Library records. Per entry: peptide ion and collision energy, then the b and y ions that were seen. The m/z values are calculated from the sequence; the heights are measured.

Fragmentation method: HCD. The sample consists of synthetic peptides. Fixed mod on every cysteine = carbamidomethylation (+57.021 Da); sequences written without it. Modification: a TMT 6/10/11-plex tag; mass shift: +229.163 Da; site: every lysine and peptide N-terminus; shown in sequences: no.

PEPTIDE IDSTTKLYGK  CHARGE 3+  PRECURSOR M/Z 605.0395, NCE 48
343.254 43 b1
376.276 62 y1
433.297 75 y2
458.281 100 b2
545.313 20 b3
552.837 10 b6^2+
596.361 55 y3
646.361 22 b4
678.419 7 y8^2+
709.445 29 y4
719.421 11 b9^2+
747.409 12 b5

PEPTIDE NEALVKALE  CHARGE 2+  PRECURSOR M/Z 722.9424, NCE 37
344.213 36 b1
473.256 57 b2
544.293 65 b3
557.355 85 b6^2+
592.874 85 b7^2+
649.416 71 b8^2+
657.377 100 b4
689.440 71 y4
756.445 90 b5
788.508 40 y5
901.592 28 y6
972.629 32 y7
1101.672 24 y8

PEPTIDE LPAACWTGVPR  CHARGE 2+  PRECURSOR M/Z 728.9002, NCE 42
175.119 32 y1
272.172 64 y2
343.254 100 b1
371.240 6 y3
428.262 22 y4
440.307 7 b2
511.344 18 b3
529.309 15 y5
582.381 25 b4
715.389 15 y6
742.412 25 b5
875.419 7 y7
928.491 3 b6
946.456 9 y8
1017.493 8 y9
1029.539 3 b7
1086.560 5 b8
1114.546 57 y10

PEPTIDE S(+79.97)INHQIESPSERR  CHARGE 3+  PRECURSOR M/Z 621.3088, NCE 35
166.114 36 y2^2+
175.119 99 y1
322.677 20 y5^2+
331.220 32 y2
366.193 100 y6^2+
381.181 40 b4^2+
397.169 18 b1
430.715 7 y7^2+
445.210 94 b5^2+
487.257 15 y8^2+
501.752 20 b6^2+
547.295 5 y4
551.286 18 y9^2+
566.273 13 b7^2+
609.789 6 b8^2+
619.815 22 y10^2+
624.296 26 b3
644.347 25 y5
676.837 6 y11^2+
731.379 24 y6
733.379 23 y12^2+
761.354 23 b4
860.422 23 y7
973.506 19 y8

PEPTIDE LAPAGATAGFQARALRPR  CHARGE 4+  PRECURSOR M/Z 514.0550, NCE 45
175.119 6 y1
272.172 9 y2
343.254 37 b1
414.291 100 b2
511.344 3 b3
557.833 1 y9^2+
582.381 13 b4
586.344 6 y10^2+
612.394 2 y5
621.863 6 y11^2+
639.403 28 b5
672.386 3 y12^2+
710.440 6 b6
736.416 2 y14^2+
891.520 2 b16^2+

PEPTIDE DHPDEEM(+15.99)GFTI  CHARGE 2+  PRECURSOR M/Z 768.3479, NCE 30
132.102 1 y1
233.150 16 y2
345.197 9 b1
380.218 1 y3
412.193 10 b5^2+
476.714 31 b6^2+
482.256 36 b2
550.232 51 b7^2+
578.743 100 b8^2+
584.275 1 y5
652.277 33 b9^2+
702.801 19 b10^2+
823.378 9 b5
952.421 15 b6
1054.440 1 y9
1099.456 5 b7
1156.478 6 b8
1303.546 4 b9

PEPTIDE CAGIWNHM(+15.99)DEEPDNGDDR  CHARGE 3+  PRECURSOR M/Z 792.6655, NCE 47
175.119 62 y1
290.146 63 y2
390.201 33 b1
405.173 2 y3
461.238 27 b2
462.194 2 y4
518.259 100 b3
576.237 35 y5
631.344 59 b4
691.264 3 y6
788.317 17 y7
817.423 14 b5
917.360 3 y8
931.466 18 b6
1046.402 3 y9
1161.429 3 y10

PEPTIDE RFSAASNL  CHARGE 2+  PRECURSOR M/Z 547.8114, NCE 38
132.102 17 y1
246.145 17 y2
333.177 5 y3
346.208 10 b4^2+
381.727 26 b5^2+
386.271 13 b1
425.243 51 b6^2+
482.264 100 b7^2+
620.372 3 b3
691.409 14 b4
762.446 20 b5
849.478 23 b6
963.521 18 b7

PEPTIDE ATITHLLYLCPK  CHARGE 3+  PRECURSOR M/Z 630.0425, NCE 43
237.168 2 y2^2+
301.207 5 b1
376.276 33 y1
377.226 100 b5^2+
402.255 15 b2
433.768 33 b6^2+
473.328 85 y2
490.311 8 b7^2+
515.339 26 b3
616.387 84 b4
633.359 20 y3
746.443 8 y4
753.446 13 b5
866.530 2 b6
909.507 5 y5
979.614 1 b7
1022.591 2 y6

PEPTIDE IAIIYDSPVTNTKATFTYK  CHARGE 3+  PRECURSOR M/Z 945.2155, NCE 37
343.254 80 b1
376.276 67 y1
414.291 100 b2
527.375 80 b3
539.339 20 y2
658.903 7 y7^2+
709.426 10 y8^2+
766.448 13 y9^2+
787.455 20 y4
803.523 17 b5
816.972 20 y10^2+
888.503 20 y5
915.032 23 y12^2+
918.550 47 b6
938.053 10 b13^2+
958.548 40 y13^2+
959.540 37 y6
973.572 7 b14^2+
1005.582 17 b7
1016.062 10 y14^2+
1097.593 20 y15^2+
1154.135 13 y16^2+
1246.196 10 y18^2+
1316.798 10 y7

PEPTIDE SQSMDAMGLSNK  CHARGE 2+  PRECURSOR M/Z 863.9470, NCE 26
317.202 11 b1
376.276 53 y1
445.261 17 b2
490.319 19 y2
532.293 13 b3
577.351 24 y3
663.333 17 b4
690.435 11 y4
747.456 35 y5
778.360 100 b5
849.397 24 b6
878.497 18 y6
949.534 84 y7
980.438 24 b7
1037.459 10 b8
1064.561 18 y8
1150.543 19 b9
1195.601 10 y9
1237.575 10 b10
1282.633 17 y10
1410.692 6 y11

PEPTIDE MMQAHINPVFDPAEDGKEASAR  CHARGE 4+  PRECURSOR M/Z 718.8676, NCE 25
175.119 4 y1
333.188 1 y3
404.225 2 y4
414.707 58 b5^2+
453.907 1 y11^3+
471.249 30 b6^2+
474.277 22 y7^2+
528.270 75 b7^2+
531.791 3 y8^2+
576.796 8 b8^2+
606.646 13 y15^3+
620.310 3 b3
626.331 16 b9^2+
644.660 4 y16^3+
680.357 100 y11^2+
682.355 1 y17^3+
691.347 14 b4
699.865 3 b10^2+
737.870 9 y12^2+
757.378 47 b11^2+
811.405 24 y13^2+
823.748 2 b18^3+
828.406 13 b5
841.423 2 b13^2+
860.939 7 y14^2+
876.438 2 b20^3+
909.465 81 y15^2+
941.490 4 b6
947.547 2 y7
963.458 9 b15^2+
966.487 61 y16^2+
1023.029 11 y17^2+
1055.533 4 b7

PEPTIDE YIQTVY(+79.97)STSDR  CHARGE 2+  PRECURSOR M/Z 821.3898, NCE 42
175.119 100 y1
290.146 10 y2
377.178 13 y3
393.234 88 b1
478.226 8 y4
506.318 36 b2
565.258 9 y5
634.376 34 b3
735.424 30 b4
808.287 4 y6
834.492 15 b5
907.356 4 y7
1008.403 6 y8
1077.522 2 b6
1249.546 5 y10
1467.661 3 b10